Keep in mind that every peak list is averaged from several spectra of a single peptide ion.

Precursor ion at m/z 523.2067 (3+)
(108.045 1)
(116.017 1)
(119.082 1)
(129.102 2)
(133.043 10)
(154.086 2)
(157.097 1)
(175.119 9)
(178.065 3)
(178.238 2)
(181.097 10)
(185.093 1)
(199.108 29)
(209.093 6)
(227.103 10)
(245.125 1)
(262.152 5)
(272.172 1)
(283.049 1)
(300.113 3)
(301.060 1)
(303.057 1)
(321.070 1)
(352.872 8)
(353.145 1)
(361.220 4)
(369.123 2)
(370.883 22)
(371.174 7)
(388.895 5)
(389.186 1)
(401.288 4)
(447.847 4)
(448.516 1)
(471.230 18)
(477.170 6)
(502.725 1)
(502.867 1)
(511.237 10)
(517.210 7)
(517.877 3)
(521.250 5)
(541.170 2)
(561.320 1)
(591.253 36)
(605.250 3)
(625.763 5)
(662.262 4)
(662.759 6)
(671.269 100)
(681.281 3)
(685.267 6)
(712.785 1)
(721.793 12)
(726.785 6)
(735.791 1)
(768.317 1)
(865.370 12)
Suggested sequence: [Acetyl]-PSC[Carbamidomethyl]C[Carbamidomethyl]RPC[Carbamidomethyl]C[Carbamidomethyl]C[Carbamidomethyl]LR
Chance of being right: 99%
Close rivals: n/a
Mods: acetylation on the N-terminus, carbamidomethylation on C3, carbamidomethylation on C4, carbamidomethylation on C7, carbamidomethylation on C8 and carbamidomethylation on C9; Elemental formula: C58H98N22O19S5; Intensity explained: 62%; Backbone bonds with an ion: 6 of 10; From protein: Keratin-associated protein 4-7 (KRTAP4-7, Q9BYR0); Location: 112-122; Species: Homo sapiens; Order not shown by the fragments: P1-S2, C7-L10
Matched peaks:
y1	175.12
y5	768.32
y6	865.37
y7++	511.24
y8++	591.25
y9++	671.27
y9+++	447.85
b2	227.10
y7-NH3++	502.73
y9-NH3++	662.76
b2-H2O	209.09
b3-H2O	369.12
b5-H2O	685.27
a2	199.11
parent-H2O+++	517.21
internal C[Carbamidomethyl]C[Carbamidomethyl]	321.07
internal C[Carbamidomethyl]C[Carbamidomethyl]R	477.17
C(cam) immonium	133.04

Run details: organism=Homo sapiens. Fragmentation type: HCD.